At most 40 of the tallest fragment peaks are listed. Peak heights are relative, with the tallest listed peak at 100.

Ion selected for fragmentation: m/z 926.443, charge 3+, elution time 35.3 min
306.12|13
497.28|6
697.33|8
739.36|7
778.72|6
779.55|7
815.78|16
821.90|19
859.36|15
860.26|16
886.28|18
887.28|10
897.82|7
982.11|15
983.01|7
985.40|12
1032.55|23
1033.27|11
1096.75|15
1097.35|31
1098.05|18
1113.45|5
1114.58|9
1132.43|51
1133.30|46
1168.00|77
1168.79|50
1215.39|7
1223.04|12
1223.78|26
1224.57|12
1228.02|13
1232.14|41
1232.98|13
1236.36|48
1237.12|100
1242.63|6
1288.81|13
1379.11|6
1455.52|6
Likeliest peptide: SNIQAAETDYKTNVEKVFTC[Carbamidomethyl]GDMR (prob. 0.99)
Mods: carbamidomethylation on C20; Molecular formula: C116H185N33O42S2; Monoisotopic mass: 2776.2796 Da; Share of listed intensity explained: 56%; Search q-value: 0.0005; Taxon: Trichococcus patagoniensis; Observed mass: 2776.307 Da
Peak identities: 1168.00 -> y20^2; 1132.43 -> y19^2; 1236.36 -> b22^2; 1232.14 -> y21^2; 1097.35 -> y18^2; 1032.55 -> y17^2; 821.90 -> y21^3; 886.28 -> y7; 859.36 -> y22^3; 982.11 -> y16^2; 1228.02 -> b22-NH3^2 or b22-H2O^2; 306.12 -> y2; 1288.81 -> y22^2; 985.40 -> y8; 1223.04 -> y21-H2O^2; 887.28 -> y7+i; 697.33 -> b7-NH3; 739.36 -> y6; 897.82 -> y23^3; 1242.63 -> y10; 778.72 -> y13^2; 497.28 -> b5-NH3; 1455.52 -> y12; 1113.45 -> y9

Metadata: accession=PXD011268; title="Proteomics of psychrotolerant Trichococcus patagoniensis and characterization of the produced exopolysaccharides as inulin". The sample material stems from Trichococcus patagoniensis. The sample: strain: DSM 18806T; material: cells; treatment: growth at 30 °C; extract: French press lysate, in-gel tryptic digest; fraction: gel slice b. For digestion, trypsin was used. Acquisition: CID on LTQ Orbitrap. Fragment m/z values are accurate only to about 0.5.